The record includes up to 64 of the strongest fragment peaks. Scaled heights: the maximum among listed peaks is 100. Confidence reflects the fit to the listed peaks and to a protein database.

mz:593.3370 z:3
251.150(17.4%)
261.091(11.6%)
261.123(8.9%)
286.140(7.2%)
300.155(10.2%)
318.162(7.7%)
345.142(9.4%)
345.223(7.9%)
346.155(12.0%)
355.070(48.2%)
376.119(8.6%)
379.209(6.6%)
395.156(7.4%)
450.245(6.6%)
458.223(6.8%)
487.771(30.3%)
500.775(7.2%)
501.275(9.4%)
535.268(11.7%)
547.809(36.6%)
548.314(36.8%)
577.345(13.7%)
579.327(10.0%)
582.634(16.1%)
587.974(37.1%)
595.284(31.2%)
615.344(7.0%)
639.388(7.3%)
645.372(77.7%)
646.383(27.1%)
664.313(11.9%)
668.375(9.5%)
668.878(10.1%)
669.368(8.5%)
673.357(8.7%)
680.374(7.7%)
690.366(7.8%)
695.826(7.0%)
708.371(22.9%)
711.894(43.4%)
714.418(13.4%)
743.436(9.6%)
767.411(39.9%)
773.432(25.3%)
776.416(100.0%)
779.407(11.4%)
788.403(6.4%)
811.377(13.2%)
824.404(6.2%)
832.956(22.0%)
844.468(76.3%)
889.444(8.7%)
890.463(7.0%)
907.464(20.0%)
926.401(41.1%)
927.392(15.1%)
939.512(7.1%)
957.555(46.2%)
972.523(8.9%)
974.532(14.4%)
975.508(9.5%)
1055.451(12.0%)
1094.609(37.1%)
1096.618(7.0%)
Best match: LIESGAIHIAQPPLYR
Confidence in the match: 0.99
Molecular formula: C82H132N22O22
Calculated mass: 1776.9887 Da
Intensity explained: 49%
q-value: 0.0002
Taxon: Myxococcus xanthus
Precursor neutral mass: 1776.989 Da
Peptide ends: one end was not made by the enzyme
Order not fixed by the main ion series: G5-I7, P13-R16
Ions assigned:
251.150(17.4%) internal IH
261.091(11.6%) ?
261.123(8.9%) ?
286.140(7.2%) ?
300.155(10.2%) ?
318.162(7.7%) ?
345.142(9.4%) internal ESGA
345.223(7.9%) ?
346.155(12.0%) ?
355.070(48.2%) ?
376.119(8.6%) ?
379.209(6.6%) internal GAIH
395.156(7.4%) ?
450.245(6.6%) internal HIAQ
458.223(6.8%) ?
487.771(30.3%) ?
500.775(7.2%) ?
501.275(9.4%) ?
535.268(11.7%) ?
547.809(36.6%) y9++
548.314(36.8%) y4
577.345(13.7%) ?
579.327(10.0%) ?
582.634(16.1%) ?
587.974(37.1%) ?
595.284(31.2%) ?
615.344(7.0%) ?
639.388(7.3%) ?
645.372(77.7%) y5
646.383(27.1%) ?
664.313(11.9%) ?
668.375(9.5%) y12++
668.878(10.1%) y12++ isotope
669.368(8.5%) ?
673.357(8.7%) ?
680.374(7.7%) ?
690.366(7.8%) ?
695.826(7.0%) ?
708.371(22.9%) ?
711.894(43.4%) y13++
714.418(13.4%) ?
743.436(9.6%) ?
767.411(39.9%) y14-H2O++
773.432(25.3%) y6
776.416(100.0%) y14++
779.407(11.4%) ?
788.403(6.4%) ?
811.377(13.2%) ?
824.404(6.2%) ?
832.956(22.0%) y15++
844.468(76.3%) y7
889.444(8.7%) ?
890.463(7.0%) ?
907.464(20.0%) ?
926.401(41.1%) ?
927.392(15.1%) ?
939.512(7.1%) ?
957.555(46.2%) y8
972.523(8.9%) ?
974.532(14.4%) ?
975.508(9.5%) ?
1055.451(12.0%) ?
1094.609(37.1%) y9
1096.618(7.0%) ?

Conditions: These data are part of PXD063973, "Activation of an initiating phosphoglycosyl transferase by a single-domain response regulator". The sample originates from Myxococcus xanthus DK 1622. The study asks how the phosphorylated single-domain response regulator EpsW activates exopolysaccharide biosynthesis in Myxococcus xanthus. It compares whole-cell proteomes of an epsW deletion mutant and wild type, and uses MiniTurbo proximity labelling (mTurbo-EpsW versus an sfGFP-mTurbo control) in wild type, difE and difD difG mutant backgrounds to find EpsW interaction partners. Conditions of this sample: strain: DK1622 background; material: cells. Protease used: trypsin. Spectra were recorded on Orbitrap Exploris 480 using HCD fragmentation.